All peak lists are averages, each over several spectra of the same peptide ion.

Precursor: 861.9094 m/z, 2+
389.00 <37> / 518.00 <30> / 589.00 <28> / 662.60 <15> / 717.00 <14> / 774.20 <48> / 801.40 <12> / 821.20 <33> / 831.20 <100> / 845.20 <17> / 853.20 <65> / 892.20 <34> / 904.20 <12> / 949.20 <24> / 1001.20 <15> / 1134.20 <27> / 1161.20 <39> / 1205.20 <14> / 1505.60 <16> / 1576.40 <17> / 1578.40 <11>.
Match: VDAIYC[Carbamidomethyl]VAGGQAEGNAK, 99%
Chemical formula: C72H115N21O26S
Monoisotopic mass: 1721.8043 Da
Peak labels:
y9+: 831.20
y8+: 774.20
y12+: 1161.20
y4+: 389.00
b8+: 892.20
b7+: 821.20
y5+: 518.00
y6+: 589.00
b11+: 1134.20
b9+: 949.20
b16+: 1576.40
b15+: 1505.60
y11+: 1001.20
y13++: 662.60
y7+: 717.00
b12+: 1205.20

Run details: Species: Danio rerio. Fragmentation type: CID. Fragments were measured at unit resolution, so match them within 0.5 m/z.